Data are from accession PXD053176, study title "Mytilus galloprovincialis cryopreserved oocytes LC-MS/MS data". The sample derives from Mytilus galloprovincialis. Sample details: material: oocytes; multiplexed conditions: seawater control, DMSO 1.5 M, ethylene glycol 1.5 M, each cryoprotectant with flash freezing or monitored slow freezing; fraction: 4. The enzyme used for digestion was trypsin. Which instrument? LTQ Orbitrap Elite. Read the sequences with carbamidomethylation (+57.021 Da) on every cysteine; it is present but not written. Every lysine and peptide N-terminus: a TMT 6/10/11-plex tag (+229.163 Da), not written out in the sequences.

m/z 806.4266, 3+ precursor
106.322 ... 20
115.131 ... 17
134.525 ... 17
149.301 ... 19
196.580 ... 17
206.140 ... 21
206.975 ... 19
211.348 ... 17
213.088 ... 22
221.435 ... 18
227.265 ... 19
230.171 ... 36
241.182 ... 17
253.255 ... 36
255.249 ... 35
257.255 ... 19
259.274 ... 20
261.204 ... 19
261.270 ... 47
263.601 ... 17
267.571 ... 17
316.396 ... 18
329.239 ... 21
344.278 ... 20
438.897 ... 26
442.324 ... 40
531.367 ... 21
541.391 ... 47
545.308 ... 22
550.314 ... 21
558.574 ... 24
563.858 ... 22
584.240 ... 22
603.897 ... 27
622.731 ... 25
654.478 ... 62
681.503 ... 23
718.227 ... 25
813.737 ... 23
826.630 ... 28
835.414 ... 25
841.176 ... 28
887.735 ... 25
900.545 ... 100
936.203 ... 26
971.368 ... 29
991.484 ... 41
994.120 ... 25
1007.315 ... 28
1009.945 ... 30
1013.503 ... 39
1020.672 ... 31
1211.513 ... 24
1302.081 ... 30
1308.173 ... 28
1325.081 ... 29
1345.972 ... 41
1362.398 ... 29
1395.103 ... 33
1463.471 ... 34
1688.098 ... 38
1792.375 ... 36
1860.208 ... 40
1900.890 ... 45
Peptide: VLVLMDVSPDQSMLDEGIAR
Est. probability: 90%
Mods: only the fixed ones; Chemical formula: C101[13C]4H178N25[15N]O34S2; Theoretical neutral mass: 2416.2545 Da; Precursor mass error: +1.4 ppm; Bonds covered: 7 of 19; Source protein: Isoleucine--tRNA ligase, cytoplasmic (MGAL_10B019699, A0A8B6DZ60); Species: Mytilus galloprovincialis; Observed mass: 2416.258 Da
Assignments: 230.171 = intact tag, 329.239 = b1, 442.324 = b2, 541.391 = b3, 545.308 = y5, 654.478 = b4, 900.545 = b6, 991.484 = y9